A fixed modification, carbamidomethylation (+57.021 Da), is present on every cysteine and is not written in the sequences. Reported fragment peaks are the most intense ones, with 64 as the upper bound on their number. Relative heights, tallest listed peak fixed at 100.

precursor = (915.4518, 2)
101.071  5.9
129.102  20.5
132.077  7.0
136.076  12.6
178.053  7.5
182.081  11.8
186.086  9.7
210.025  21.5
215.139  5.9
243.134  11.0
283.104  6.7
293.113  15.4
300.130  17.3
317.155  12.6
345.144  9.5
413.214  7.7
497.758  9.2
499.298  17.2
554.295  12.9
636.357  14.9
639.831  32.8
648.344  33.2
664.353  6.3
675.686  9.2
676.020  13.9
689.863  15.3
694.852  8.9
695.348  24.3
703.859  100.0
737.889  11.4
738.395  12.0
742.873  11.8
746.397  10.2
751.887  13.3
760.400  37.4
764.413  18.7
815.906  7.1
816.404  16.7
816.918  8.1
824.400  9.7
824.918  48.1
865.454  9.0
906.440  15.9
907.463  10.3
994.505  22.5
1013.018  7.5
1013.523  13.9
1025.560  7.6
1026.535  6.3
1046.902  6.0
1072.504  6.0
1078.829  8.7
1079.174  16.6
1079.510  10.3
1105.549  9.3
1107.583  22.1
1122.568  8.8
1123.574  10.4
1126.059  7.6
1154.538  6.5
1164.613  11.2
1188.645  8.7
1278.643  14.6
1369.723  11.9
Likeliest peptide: TRLQHQTELGNQLEY [90%]
Matched intensity: 59%; Bond coverage: 11 of 14; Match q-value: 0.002; Source protein: Serine/threonine-protein kinase TAO2 (TAOK2, Q9UL54); Species: Homo sapiens; Precursor neutral mass: 1828.889 Da; Residues the ladder does not order: T1-Q4
Peak annotations:
m/z 101.071: immonium Q
m/z 136.076: immonium Y
m/z 182.081: y1
m/z 215.139: EL-CO internal
m/z 243.134: EL internal
m/z 293.113: y2-H2O
m/z 300.130: GNQ internal
m/z 413.214: LGNQ internal
m/z 497.758: b8^2+
m/z 499.298: b4
m/z 554.295: b9^2+
m/z 636.357: b5
m/z 639.831: b11^2+
m/z 694.852: b12-H2O^2+
m/z 695.348: b12-NH3^2+
m/z 703.859: b12^2+
m/z 746.397: b6-H2O
m/z 751.887: b13-NH3^2+
m/z 760.400: b13^2+
m/z 764.413: b6
m/z 815.906: b14-H2O^2+
m/z 816.404: b14-NH3^2+
m/z 824.918: b14^2+
m/z 865.454: b7
m/z 906.440: prec-H2O^2+
m/z 994.505: b8
m/z 1107.583: b9
m/z 1164.613: b10
m/z 1278.643: b11

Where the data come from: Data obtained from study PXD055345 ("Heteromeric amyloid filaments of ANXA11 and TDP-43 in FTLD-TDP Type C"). The specimen is from Homo sapiens. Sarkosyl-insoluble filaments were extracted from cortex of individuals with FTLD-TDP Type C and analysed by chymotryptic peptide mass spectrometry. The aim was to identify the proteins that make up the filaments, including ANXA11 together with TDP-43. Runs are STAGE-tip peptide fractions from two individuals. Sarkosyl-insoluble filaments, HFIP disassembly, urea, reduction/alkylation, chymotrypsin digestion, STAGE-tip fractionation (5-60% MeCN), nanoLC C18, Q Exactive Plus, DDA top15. Enzyme used for proteolysis: chymotrypsin. These are HCD spectra acquired on Q Exactive Plus.